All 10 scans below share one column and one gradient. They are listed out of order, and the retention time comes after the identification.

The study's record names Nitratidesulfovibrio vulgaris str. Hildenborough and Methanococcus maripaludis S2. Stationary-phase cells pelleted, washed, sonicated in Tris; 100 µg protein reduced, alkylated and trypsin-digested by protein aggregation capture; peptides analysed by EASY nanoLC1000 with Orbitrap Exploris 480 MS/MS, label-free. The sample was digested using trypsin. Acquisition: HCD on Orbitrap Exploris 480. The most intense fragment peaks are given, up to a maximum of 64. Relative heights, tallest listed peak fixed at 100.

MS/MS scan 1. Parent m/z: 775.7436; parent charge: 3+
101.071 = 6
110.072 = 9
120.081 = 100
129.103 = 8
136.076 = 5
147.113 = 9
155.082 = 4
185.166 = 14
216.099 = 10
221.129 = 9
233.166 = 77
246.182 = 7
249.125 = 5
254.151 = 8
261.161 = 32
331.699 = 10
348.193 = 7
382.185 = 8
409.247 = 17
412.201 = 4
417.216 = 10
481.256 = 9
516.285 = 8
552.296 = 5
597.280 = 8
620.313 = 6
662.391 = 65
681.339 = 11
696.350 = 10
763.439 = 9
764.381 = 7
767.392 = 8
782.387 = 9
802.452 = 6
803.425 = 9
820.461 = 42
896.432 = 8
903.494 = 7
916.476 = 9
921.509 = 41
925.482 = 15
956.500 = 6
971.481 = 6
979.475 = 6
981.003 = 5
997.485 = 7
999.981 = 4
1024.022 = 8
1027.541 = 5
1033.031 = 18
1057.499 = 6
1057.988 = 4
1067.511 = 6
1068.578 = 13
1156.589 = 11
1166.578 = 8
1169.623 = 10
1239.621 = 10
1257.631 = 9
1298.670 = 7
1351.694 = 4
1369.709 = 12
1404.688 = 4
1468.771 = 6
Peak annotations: 120.081 [imm(F)]; 233.166 [a2]; 662.391 [y6]; 820.461 [y8]; 921.509 [y9]; 261.161 [b2]; 1033.031 [y19++]; 409.247 [y3]; 925.482 [y17++]; 1068.578 [y10]; 1369.709 [y13]; 681.339 [int. PFHVAE]; 1156.589 [b10]; 331.699 [y6++]; 1169.623 [y11]; 417.216 [int. PGVY]; 1239.621 [b11-H2O]; 216.099 [int. SQ]; 763.439 [y7]; 803.425 [y15++]; 1257.631 [b11]; 147.113 [y1]; 110.072 [imm(H)]; 916.476 [y17-H2O++]; 221.129 [int. TF-CO]; 481.256 [int. PFHV]; 1024.022 [y19-H2O++]; 516.285 [int. PGVYV]; 254.151 [int. PGV]; 129.103 [y1-H2O]; 246.182 [y2]; 903.494 [y9-H2O]; 348.193 [b3]; 1298.670 [y12]; 620.313 [b11-H2O++]; 956.500 [b8]; 802.452 [y8-H2O]; 1468.771 [y14]; 101.071 [imm(Q)]; 249.125 [int. TF]; 552.296 [int. PFHVA]; 1027.541 [b9]; 136.076 [imm(Y)]; 981.003 [y18-NH3++]; 1351.694 [y13-H2O]; 155.082 [int. PG]
Sequence: FLSQPFHVAETFTGTPGVYVK
P(correct): 0.99
Eluted at 34.4 min

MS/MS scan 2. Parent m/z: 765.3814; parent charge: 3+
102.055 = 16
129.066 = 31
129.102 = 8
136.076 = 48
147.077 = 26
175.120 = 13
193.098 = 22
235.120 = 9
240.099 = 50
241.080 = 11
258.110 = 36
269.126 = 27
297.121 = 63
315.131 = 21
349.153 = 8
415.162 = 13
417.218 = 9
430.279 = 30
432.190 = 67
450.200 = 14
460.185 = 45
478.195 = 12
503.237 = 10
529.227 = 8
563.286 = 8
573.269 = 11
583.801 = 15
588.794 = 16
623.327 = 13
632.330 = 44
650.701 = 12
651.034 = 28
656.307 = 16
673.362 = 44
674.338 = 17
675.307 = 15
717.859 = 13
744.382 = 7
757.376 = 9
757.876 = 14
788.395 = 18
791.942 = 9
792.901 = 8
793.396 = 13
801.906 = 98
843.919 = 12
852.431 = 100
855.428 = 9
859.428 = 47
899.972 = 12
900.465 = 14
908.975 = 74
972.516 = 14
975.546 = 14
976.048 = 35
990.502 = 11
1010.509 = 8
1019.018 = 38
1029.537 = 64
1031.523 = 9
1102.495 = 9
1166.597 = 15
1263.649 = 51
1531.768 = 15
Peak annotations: 852.431 [y18++]; 801.906 [y17++]; 908.975 [y19++]; 1029.537 [y11]; 297.121 [b3-H2O]; 1263.649 [y13]; 240.099 [b2-H2O]; 136.076 [imm(Y)]; 859.428 [y9]; 460.185 [b4-H2O]; 673.362 [y7]; 632.330 [y13++]; 1019.018 [y21++]; 258.110 [b2]; 129.066 [int. AG]; 430.279 [y4]; 269.126 [int. PGN]; 315.131 [b3]; 788.395 [y8]; 102.055 [a1]; 583.801 [y12++]; 1531.768 [y16]; 1166.597 [y12]; 675.307 [b6-NH3]; 972.516 [y10]; 450.200 [a4]; 900.465 [y19-NH3++]; 757.876 [y16-NH3++]; 717.859 [y15++]; 623.327 [y13-H2O++]; 793.396 [y17-NH3++]; 175.120 [y1]; 478.195 [b4]; 843.919 [y18-NH3++]; 899.972 [y19-H2O++]; 241.080 [b2-NH3]; 573.269 [b5-H2O]; 990.502 [y20++]; 503.237 [int. PGNPH]; 757.376 [y16-H2O++]; 235.120 [int. PH]; 349.153 [int. QGY]; 792.901 [y17-H2O++]; 1010.509 [y21-NH3++]
Sequence: EQGYLTAPGNPHGIADAGDIAAR
P(correct): 0.99
Eluted at 24.9 min

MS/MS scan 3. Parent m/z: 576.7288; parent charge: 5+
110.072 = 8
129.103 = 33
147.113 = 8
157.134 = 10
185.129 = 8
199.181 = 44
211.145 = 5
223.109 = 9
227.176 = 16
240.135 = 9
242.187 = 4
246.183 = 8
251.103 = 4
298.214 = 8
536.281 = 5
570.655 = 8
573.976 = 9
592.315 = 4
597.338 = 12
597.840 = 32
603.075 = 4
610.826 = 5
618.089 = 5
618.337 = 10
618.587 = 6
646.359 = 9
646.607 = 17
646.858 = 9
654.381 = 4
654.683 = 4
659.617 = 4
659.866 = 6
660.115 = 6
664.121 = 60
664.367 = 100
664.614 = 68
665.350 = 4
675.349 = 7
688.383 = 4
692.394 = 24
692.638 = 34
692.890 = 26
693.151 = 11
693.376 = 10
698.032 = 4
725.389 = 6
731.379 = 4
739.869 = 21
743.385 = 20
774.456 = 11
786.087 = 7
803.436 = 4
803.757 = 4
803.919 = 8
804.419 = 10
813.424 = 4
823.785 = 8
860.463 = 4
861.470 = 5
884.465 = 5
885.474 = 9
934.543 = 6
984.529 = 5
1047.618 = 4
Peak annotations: 199.181 [a2]; 129.103 [y1-H2O]; 739.869 [y13++]; 743.385 [y19+++]; 227.176 [b2]; 804.419 [y14++ M+1]; 573.976 [y15+++]; 110.072 [imm(H)]; 147.113 [y1]; 803.919 [y14++]; 246.183 [y2]; 823.785 [y21+++]; 298.214 [b3]; 675.349 [y12++]; 786.087 [y20+++]; 861.470 [y22+++]; 610.826 [y11++]; 536.281 [y14+++]; 860.463 [y15++]; 654.683 [y17+++]; 688.383 [y6-H2O]
Sequence: LLALLKHELEIKEEATERGEPPHVK
P(correct): 0.99
Eluted at 25.8 min

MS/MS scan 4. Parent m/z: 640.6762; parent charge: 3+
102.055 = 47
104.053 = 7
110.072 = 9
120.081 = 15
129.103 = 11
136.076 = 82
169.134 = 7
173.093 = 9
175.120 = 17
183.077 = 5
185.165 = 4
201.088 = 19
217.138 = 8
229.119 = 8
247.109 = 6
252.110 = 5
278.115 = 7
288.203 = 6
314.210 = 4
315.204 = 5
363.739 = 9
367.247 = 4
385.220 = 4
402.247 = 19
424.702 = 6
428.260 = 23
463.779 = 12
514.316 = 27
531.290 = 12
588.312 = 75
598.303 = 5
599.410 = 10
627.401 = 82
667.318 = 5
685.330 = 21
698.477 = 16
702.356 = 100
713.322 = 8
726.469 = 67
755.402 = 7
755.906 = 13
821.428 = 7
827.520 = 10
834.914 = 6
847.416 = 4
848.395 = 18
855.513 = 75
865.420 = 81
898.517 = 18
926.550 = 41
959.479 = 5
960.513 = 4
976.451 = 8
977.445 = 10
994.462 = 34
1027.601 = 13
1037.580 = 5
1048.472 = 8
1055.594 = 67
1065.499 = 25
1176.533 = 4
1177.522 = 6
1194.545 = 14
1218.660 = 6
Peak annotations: 702.356 [y6]; 136.076 [imm(Y)]; 627.401 [b5]; 865.420 [y7]; 855.513 [b7]; 588.312 [y5]; 726.469 [b6]; 1055.594 [b9]; 102.055 [imm(E)]; 926.550 [b8]; 994.462 [y8]; 514.316 [b4]; 1065.499 [y9]; 428.260 [b7++]; 685.330 [y6-NH3]; 402.247 [y3]; 201.088 [int. EA]; 848.395 [y7-NH3]; 175.120 [y1]; 698.477 [a6]; 120.081 [imm(F)]; 1194.545 [y10]; 1027.601 [a9]; 463.779 [b8++]; 531.290 [y4]; 827.520 [a7]; 977.445 [y8-NH3]; 173.093 [int. EA-CO]; 363.739 [b6++]; 1048.472 [y9-NH3]; 229.119 [int. VE]; 976.451 [y8-H2O]; 278.115 [int. YN]; 1177.522 [y10-NH3]; 1218.660 [b10]; 288.203 [y2]; 424.702 [y7-NH3++]; 183.077 [int. EA-H2O]; 1037.580 [b9-H2O]; 960.513 [precursor++]; 847.416 [y7-H2O]; 385.220 [y3-NH3]; 1176.533 [y10-H2O]; 367.247 [b3]
Sequence: RPLFLVEAEYNGENLR
P(correct): 0.99
Eluted at 30.7 min

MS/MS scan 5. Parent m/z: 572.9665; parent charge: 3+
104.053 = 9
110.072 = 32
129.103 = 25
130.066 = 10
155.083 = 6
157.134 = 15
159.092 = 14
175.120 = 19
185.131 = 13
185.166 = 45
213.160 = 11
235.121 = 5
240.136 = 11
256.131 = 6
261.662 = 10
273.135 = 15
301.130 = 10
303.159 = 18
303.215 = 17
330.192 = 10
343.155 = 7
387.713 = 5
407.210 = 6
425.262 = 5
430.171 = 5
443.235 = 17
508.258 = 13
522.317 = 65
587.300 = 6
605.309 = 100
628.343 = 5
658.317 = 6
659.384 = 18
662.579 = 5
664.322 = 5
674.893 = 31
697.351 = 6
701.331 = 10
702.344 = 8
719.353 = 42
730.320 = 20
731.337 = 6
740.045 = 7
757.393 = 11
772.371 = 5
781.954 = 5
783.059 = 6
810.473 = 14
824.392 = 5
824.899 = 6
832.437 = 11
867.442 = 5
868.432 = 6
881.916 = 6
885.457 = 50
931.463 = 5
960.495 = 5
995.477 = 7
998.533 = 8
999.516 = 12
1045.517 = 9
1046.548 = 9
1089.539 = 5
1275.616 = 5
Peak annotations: 605.309 [y5]; 885.457 [b7]; 719.353 [y6]; 175.120 [y1]; 303.159 [y5++]; 157.134 [a2]; 159.092 [imm(W)]; 508.258 [y4]; 185.131 [b2]; 757.393 [b6]; 832.437 [y7]; 104.053 [imm(M)]; 998.533 [b8]; 868.432 [b7-NH3]; 407.210 [y3]; 587.300 [y5-H2O]; 628.343 [b5]; 867.442 [b7-H2O]; 960.495 [y8]; 1275.616 [y10]; 1089.539 [y9]
Sequence: LAEKWEQINPTTMR
P(correct): 0.99
Eluted at 25.4 min

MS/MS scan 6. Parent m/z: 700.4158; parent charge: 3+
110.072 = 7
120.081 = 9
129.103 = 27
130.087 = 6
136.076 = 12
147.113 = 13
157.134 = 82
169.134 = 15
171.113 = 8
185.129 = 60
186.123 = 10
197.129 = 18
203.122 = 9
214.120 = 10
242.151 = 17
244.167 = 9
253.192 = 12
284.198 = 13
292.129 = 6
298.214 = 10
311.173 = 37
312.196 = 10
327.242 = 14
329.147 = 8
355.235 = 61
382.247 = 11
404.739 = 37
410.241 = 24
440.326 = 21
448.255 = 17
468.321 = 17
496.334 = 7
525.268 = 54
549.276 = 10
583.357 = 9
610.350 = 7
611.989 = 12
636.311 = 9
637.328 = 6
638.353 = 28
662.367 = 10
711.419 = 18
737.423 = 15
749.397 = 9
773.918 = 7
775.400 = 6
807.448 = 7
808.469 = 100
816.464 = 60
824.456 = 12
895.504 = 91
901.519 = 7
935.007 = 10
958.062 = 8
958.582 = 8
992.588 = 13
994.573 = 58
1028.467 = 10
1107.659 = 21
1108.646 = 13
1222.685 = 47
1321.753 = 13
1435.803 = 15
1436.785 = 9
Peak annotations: 808.469 [y8]; 895.504 [y9]; 157.134 [a2]; 355.235 [b4]; 185.129 [b2]; 816.464 [y16++]; 994.573 [y10]; 525.268 [int. PVNVD]; 1222.685 [y12]; 311.173 [int. PVN]; 404.739 [y8++]; 638.353 [int. PVNVDI]; 129.103 [y1-H2O]; 410.241 [int. PVNV]; 440.326 [a5]; 1107.659 [y11]; 197.129 [int. PV]; 711.419 [y7]; 448.255 [y9++]; 468.321 [b5]; 1435.803 [y14]; 169.134 [int. PV-CO]; 327.242 [a4]; 1321.753 [y13]; 147.113 [y1]; 284.198 [int. ILG]; 992.588 [b10]; 214.120 [int. VN]; 298.214 [b3]; 186.123 [int. VN-CO]; 583.357 [y5]; 329.147 [int. NVD]; 171.113 [int. LG]; 958.062 [y19++]; 901.519 [y18++]; 110.072 [imm(H)]; 130.087 [y1-NH3]
Sequence: AILGLPVNVDIVSPGASHVIK
P(correct): 0.99
Eluted at 37.1 min

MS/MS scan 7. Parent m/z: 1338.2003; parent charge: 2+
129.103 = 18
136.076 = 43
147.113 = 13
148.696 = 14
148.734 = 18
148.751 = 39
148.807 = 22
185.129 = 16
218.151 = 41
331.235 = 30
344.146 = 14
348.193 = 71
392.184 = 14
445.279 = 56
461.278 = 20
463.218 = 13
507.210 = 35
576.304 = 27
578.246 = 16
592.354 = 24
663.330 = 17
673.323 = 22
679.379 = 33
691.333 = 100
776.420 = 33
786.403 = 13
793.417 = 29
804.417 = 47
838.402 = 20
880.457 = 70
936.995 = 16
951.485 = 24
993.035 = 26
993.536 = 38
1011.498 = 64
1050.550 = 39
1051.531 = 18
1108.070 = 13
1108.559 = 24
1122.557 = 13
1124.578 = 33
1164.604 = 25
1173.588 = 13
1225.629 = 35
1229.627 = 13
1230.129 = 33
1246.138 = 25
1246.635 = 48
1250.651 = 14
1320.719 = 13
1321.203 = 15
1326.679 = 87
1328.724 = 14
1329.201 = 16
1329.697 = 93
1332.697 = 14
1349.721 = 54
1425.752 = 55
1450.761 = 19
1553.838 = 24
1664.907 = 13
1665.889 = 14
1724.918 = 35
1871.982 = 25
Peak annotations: 691.333 [b6]; 1329.697 [precursor-NH3++]; 1326.679 [y12]; 348.193 [b3]; 880.457 [y8]; 1011.498 [y9]; 445.279 [y4]; 1425.752 [y13]; 1349.721 [b12]; 1246.635 [y22++ M+1]; 804.417 [b7]; 136.076 [imm(Y)]; 218.151 [y2]; 1050.550 [y19++]; 993.536 [y18++ M+1]; 1724.918 [y16]; 507.210 [int. YLDD]; 1225.629 [y11]; 679.379 [y6]; 1124.578 [y10]; 1230.129 [b22++ M+1]; 776.420 [b14++]; 331.235 [y3]; 793.417 [y7]; 576.304 [b5]; 993.035 [y18++]; 1164.604 [y21++]; 1871.982 [y17]; 1246.138 [y22++]; 592.354 [y5]; 951.485 [b8]; 1553.838 [y14]; 673.323 [b6-H2O]; 461.278 [b4]; 1450.761 [b13]; 129.103 [y1-H2O]; 185.129 [b2]; 1329.201 [precursor-H2O++]; 1332.697 [b12-NH3]; 392.184 [int. YLD]; 1250.651 [b11]; 344.146 [int. LDD]; 1108.070 [y20++]; 1229.627 [b22++]; 147.113 [y1]; 1664.907 [b15]; 463.218 [int. AYLD]; 1122.557 [b10]; 786.403 [b7-H2O]
Sequence: LAYLDDIFGNKVTTLMSNSFNIAK
P(correct): 0.99
Eluted at 48.2 min

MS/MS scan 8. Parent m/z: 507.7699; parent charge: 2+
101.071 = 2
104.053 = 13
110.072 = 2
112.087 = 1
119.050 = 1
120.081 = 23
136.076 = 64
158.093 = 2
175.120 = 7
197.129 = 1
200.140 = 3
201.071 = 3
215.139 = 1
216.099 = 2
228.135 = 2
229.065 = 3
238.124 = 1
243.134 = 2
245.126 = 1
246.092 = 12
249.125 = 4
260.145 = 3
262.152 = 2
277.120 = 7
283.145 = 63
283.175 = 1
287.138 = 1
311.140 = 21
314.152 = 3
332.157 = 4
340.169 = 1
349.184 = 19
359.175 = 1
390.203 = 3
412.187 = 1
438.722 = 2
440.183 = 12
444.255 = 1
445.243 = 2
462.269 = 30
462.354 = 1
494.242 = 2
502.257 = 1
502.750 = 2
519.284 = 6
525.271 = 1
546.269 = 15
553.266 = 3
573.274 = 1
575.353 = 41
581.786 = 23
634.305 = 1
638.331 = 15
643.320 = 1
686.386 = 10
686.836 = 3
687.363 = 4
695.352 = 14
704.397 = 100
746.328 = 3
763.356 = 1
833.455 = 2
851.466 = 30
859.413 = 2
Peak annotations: 704.397 [y6]; 136.076 [imm(Y)]; 283.145 [a2]; 575.353 [y5]; 851.466 [y7]; 462.269 [y4]; 120.081 [imm(F)]; 311.140 [b2]; 349.184 [y3]; 440.183 [b3]; 686.386 [y6-H2O]; 175.120 [y1]; 277.120 [int. FE]; 249.125 [int. FE-CO]; 332.157 [y3-NH3]; 687.363 [y6-NH3]; 390.203 [int. FEL]; 553.266 [b4]; 262.152 [y2]; 243.134 [int. EL]; 833.455 [y7-H2O]; 158.093 [y1-NH3]; 445.243 [y4-NH3]; 215.139 [int. EL-CO]; 245.126 [y2-NH3]; 444.255 [y4-H2O]; 525.271 [a4]; 412.187 [a3]; 112.087 [imm(R-NH3)]
Sequence: YFELISSR
P(correct): 0.99
Eluted at 28.6 min

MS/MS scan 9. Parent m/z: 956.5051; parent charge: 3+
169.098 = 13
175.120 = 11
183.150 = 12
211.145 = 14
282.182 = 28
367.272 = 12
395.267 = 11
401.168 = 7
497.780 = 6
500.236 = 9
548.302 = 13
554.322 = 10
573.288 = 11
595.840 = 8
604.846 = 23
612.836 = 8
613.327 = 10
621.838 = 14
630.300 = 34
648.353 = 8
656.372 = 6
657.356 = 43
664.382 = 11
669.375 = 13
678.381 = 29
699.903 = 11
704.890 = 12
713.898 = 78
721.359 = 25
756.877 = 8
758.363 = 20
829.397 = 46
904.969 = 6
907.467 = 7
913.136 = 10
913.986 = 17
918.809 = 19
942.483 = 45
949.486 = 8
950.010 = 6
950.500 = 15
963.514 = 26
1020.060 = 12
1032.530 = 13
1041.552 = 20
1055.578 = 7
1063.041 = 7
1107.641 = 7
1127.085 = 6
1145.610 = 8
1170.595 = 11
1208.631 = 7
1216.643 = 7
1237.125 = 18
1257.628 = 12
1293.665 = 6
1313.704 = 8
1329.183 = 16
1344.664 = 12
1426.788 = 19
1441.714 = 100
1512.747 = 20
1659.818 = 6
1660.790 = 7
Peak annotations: 1441.714 [y13]; 713.898 [b14++]; 829.397 [y7]; 942.483 [y8]; 630.300 [y5]; 678.381 [b13++]; 282.182 [b3]; 963.514 [b19++]; 721.359 [y13++]; 604.846 [b12++]; 758.363 [y6]; 1041.552 [y9]; 1512.747 [y14]; 1426.788 [b14]; 918.809 [y26+++]; 1237.125 [y23++]; 913.986 [b18++]; 1329.183 [y25++]; 950.500 [precursor-H2O+++]; 211.145 [b2]; 669.375 [b13-H2O++]; 169.098 [int. PA]; 1257.628 [y11]; 1344.664 [y12]; 1020.060 [b20++]; 183.150 [a2]; 704.890 [b14-H2O++]; 367.272 [a4]; 175.120 [y1]; 395.267 [b4]; 1170.595 [y10]; 554.322 [b11++]; 500.236 [int. PSSEV]; 595.840 [b12-H2O++]; 756.877 [y14++]; 1107.641 [b11]; 401.168 [int. PSSE]; 1063.041 [y20++]; 1055.578 [b21++]; 1659.818 [y15]; 904.969 [b18-H2O++]; 1293.665 [y24++]; 1127.085 [y21++]
Sequence: IPALGYKGGLHTFAPSSEVIAQGPWDR
P(correct): 0.99
Eluted at 32.5 min

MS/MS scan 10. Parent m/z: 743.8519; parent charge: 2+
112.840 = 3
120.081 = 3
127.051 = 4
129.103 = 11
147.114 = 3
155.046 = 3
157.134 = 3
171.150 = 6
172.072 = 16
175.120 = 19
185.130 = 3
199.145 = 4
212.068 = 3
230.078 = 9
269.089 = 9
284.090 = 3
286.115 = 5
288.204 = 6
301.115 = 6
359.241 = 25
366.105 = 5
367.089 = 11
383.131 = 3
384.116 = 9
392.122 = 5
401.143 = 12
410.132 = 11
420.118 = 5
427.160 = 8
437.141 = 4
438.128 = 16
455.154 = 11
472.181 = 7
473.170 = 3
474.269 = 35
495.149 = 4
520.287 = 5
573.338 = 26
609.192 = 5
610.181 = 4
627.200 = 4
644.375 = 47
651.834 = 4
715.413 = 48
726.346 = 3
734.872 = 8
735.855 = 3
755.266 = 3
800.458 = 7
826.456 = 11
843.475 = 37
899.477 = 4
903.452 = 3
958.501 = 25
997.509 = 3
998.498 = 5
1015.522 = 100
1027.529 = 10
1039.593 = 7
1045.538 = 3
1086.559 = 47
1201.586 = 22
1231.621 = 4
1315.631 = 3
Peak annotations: 1015.522 [y10]; 715.413 [y7]; 1086.559 [y11]; 644.375 [y6]; 843.475 [y8]; 474.269 [y4]; 573.338 [y5]; 359.241 [y3]; 958.501 [y9]; 1201.586 [y12]; 175.120 [y1]; 172.072 [b2]; 401.143 [b4]; 455.154 [b5-NH3]; 384.116 [b4-NH3]; 269.089 [b3-NH3]; 230.078 [int. ND]; 472.181 [b5]; 301.115 [int. NDA]; 288.204 [y2]; 998.498 [y10-NH3]; 286.115 [b3]; 627.200 [b7-NH3]; 155.046 [b2-NH3]; 157.134 [int. AL-CO]; 383.131 [b4-H2O]; 1315.631 [y13]; 755.266 [b8-NH3]; 997.509 [y10-H2O]; 185.130 [int. AL]
Sequence: GNNDAGDQAAVDALR
P(correct): 0.99
Eluted at 19.3 min